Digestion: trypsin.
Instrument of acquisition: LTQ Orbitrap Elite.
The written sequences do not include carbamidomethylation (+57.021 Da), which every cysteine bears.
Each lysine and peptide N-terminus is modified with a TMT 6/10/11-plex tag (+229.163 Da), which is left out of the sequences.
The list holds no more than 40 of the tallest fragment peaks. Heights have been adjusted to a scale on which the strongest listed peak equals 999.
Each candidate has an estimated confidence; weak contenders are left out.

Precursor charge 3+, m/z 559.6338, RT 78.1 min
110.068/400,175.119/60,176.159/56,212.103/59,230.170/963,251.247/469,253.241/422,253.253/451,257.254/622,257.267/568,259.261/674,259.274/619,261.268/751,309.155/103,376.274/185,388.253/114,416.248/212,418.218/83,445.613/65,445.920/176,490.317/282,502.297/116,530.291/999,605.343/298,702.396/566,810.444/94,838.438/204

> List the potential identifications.
WNPPNHPDNK, probability 99%

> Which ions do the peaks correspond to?
230.170 [cleaved tag]; 309.155 [internal NPP]; 376.274 [y1+]; 388.253 [a1+]; 416.248 [b1+]; 490.317 [y2+]; 502.297 [a2+]; 530.291 [b2+]; 605.343 [y3+]; 702.396 [y4+]; 810.444 [a5+]; 838.438 [b5+]